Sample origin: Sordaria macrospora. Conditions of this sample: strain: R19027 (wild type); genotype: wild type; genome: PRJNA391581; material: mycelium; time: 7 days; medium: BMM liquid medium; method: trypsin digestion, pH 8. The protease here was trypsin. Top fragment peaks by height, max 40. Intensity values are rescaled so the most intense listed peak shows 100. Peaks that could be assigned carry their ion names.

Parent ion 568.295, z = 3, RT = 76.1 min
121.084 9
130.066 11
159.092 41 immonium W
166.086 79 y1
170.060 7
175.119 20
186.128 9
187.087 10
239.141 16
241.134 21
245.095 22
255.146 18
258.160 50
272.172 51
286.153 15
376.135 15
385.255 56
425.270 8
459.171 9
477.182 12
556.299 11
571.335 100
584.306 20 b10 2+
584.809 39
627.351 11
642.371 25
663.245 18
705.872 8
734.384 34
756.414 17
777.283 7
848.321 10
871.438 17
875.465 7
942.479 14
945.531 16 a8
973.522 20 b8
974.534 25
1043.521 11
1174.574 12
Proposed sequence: WRFPSLSVHGIEGAF, probability 60%
Observed mass: 1701.863 Da